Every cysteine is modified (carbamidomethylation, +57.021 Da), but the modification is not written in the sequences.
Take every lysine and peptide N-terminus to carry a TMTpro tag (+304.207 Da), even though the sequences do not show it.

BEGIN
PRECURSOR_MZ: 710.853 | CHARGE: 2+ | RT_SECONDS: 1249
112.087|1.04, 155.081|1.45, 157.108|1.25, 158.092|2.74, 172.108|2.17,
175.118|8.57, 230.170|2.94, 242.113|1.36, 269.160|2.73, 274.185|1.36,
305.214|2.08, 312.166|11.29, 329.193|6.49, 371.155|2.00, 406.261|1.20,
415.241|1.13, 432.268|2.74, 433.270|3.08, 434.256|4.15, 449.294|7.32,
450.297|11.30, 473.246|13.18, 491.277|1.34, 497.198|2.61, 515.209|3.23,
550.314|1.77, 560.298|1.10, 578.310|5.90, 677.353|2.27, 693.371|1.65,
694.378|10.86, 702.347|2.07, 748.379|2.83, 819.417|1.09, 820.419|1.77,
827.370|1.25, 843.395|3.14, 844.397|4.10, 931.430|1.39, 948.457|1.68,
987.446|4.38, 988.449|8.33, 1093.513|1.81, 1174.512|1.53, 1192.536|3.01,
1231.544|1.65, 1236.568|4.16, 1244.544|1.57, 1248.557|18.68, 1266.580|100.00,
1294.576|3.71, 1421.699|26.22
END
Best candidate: EGSP(+15.99)GAEGSPGR - leaning, 75%
Fragment matches:
| m/z | ion |
|---|---|
| 112.087 | imm R-17 |
| 157.108 | y1-18 |
| 158.092 | y1-17 |
| 175.118 | y1 |
| 242.113 | P(+15.99)GA internal |
| 305.214 | whole tag |
| 312.166 | y3-17 |
| 329.193 | y3 |
| 371.155 | P(+15.99)GAE internal |
| 406.261 | a1 |
| 434.256 | b1 |
| 473.246 | y5 |
| 491.277 | b2 |
| 515.209 | P(+15.99)GAEGS internal |
| 550.314 | a3 |
| 560.298 | b3-18 |
| 578.310 | b3 |
| 748.379 | b5 |
| 819.417 | b6 |
| 843.395 | y9 |
| 948.457 | b7 |
| 987.446 | y11 |

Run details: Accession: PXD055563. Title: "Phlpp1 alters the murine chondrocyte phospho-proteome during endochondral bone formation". In terms of species, the sample is from Mus musculus. Conditions of this sample: material: chondrocytes; extract: total protein (unenriched); fraction: 06. Protein digestion was performed with trypsin. Spectra were acquired on Orbitrap Fusion Lumos.